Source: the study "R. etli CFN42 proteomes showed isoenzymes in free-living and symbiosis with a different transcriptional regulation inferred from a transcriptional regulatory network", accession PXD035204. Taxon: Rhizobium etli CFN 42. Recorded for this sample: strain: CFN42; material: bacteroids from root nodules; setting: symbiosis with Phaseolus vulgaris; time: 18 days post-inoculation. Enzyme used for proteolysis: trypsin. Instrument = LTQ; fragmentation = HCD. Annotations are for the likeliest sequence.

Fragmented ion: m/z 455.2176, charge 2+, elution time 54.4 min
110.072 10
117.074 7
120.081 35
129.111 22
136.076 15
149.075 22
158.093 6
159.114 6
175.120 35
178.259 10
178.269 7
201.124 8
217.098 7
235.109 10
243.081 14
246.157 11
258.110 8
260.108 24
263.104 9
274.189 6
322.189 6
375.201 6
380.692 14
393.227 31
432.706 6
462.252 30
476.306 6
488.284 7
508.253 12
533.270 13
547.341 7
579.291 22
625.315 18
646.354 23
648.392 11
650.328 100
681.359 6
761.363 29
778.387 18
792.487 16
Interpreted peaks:
120.081 → imm F
158.093 → y1-NH3
175.120 → y1
243.081 → b2-NH3
258.110 → internal AAD
260.108 → b2
322.189 → y2
380.692 → y7-H2O^2
393.227 → y3
508.253 → y4
579.291 → y5
650.328 → y6
761.363 → y7-NH3
778.387 → y7
Peptide candidates:
- MQAADAFR | almost certain
Chemical formula: C38H60N12O12S
Precursor mass error: +3.5 ppm
Intensity explained: 54%
Cleavages seen: 7 of 7
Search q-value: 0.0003
Species: Rhizobium etli
Observed mass: 908.421 Da